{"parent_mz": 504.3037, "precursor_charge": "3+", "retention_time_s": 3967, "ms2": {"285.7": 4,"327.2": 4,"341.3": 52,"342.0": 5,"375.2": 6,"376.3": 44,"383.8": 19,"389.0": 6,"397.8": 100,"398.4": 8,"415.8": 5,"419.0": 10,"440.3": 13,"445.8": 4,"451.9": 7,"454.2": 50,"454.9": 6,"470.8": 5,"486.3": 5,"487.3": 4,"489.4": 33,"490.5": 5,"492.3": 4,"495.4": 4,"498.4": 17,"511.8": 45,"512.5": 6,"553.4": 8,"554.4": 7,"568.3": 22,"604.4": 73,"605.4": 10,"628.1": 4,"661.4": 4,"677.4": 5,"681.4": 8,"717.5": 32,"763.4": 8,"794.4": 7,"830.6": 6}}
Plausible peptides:
1. [TMT6plex]-AHDQLLDLK[TMT6plex]	secure
PTMs: a TMT 6/10/11-plex tag on the N-terminus and a TMT 6/10/11-plex tag on K9; Elemental formula: C62[13C]8H117N15[15N]2O19; Bonds covered: 6 of 8; Protein match: Very large A-kinase anchor protein (CRYBG3, Q68DQ2); Stretches of unproven order: A1-D3
Ions assigned:
- 376.3: y1
- 489.4: y2
- 604.4: y3
- 717.5: y4
- 830.6: y5
- 415.8: y5^2+
- 553.4: b3
- 681.4: b4
- 341.3: b4^2+
- 794.4: b5
- 397.8: b5^2+
- 454.2: b6^2+
- 511.8: b7^2+
- 568.3: b8^2+
- 498.4: parent-H2O^3+
- 490.5: y2 isotope
- 605.4: y3 isotope

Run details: Taxon: Homo sapiens. Recorded for this sample: fraction: 2. The enzyme used for digestion was trypsin. Instrument and fragmentation method: Orbitrap Fusion Lumos, CID. Fragment m/z values are accurate only to about 0.5.